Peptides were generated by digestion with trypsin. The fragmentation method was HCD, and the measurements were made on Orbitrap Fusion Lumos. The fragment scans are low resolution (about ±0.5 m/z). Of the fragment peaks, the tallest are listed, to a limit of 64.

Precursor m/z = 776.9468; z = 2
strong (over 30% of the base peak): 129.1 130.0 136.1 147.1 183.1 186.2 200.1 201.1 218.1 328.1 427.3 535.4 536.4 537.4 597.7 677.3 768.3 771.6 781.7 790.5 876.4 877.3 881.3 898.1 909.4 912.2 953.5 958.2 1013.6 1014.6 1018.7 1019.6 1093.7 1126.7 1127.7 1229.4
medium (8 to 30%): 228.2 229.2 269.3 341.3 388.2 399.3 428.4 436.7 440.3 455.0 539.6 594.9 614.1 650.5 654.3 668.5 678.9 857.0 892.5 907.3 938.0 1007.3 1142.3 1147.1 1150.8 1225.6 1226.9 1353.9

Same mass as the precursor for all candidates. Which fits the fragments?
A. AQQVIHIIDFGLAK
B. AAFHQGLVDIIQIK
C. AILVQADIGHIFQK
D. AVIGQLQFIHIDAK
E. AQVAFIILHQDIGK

(A)

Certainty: confident, 99%
Explained peaks: y1-18 at 129.1, y1 at 147.1, b2-17 at 183.1, b2 at 200.1, y2 at 218.1, b3 at 328.1, y4 at 388.2, a4 at 399.3, b4 at 427.3, y5 at 535.4, y6 at 650.5, b12^2 or y12-18^2 at 668.5, b6 at 677.3, prec-18^2 at 768.3, b7 at 790.5, y8 at 876.4, y8 13C at 877.3, y9 at 1013.6, y9 13C at 1014.6, b9 at 1018.7, b9 13C at 1019.6, y10 at 1126.7, y10 13C at 1127.7, y11 at 1225.6, y12 at 1353.9